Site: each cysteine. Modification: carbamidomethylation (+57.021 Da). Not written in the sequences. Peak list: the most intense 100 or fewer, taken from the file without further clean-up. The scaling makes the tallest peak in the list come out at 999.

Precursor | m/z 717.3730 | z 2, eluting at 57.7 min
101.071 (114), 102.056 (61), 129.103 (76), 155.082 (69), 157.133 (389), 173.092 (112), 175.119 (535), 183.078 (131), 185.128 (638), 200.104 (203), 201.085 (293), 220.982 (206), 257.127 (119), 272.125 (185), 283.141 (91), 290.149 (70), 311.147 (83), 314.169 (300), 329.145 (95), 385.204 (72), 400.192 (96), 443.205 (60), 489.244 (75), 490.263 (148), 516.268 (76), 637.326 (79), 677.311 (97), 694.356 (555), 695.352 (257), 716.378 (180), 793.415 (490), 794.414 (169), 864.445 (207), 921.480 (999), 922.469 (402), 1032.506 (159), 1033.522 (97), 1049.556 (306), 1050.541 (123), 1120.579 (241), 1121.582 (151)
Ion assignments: y1+ +R = 175.119, y2+ +D = 290.149, y4+ +TV = 490.263, y5+ +F = 637.326, y6+ +G = 694.356, y7+ +V = 793.415, y8+ +A = 864.445, y9+ +G = 921.480, y10+ +Q = 1049.556, y11+ +A = 1120.579, b2+ +IA = 185.128, b3+ +E = 314.169, b4+ +A = 385.204, y6-NH3+ = 677.311, y10-NH3+ = 1032.506, y10-H2O++ = 516.268, a2+ = 157.133, AQ internal = 200.104, AQG internal = 257.127, AEA internal = 272.125, EAQ internal = 329.145, immonium Q = 101.071, immonium E = 102.056, y7+ iso1 = 794.414, y11+ iso1 = 1121.582
Candidates:
- IAEAQGAVGFTVDR [99%]
PTMs: none | Calculated monoisotopic mass: 1432.7310 Da | Error: +0.3 ppm | Share of listed intensity explained: 73% | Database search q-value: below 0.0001

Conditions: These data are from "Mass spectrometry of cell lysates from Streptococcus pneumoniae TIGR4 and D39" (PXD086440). The study's record names Streptococcus pneumoniae TIGR4 and Streptococcus pneumoniae D39. Conditions of this sample: strain: TIGR4; genotype: wild type; material: cell lysate; extract: size-exclusion fractions 4-5, >10 kDa, SDS-PAGE band. Proteins were proteolysed with trypsin. Measurements were performed with Q Exactive HF as the instrument.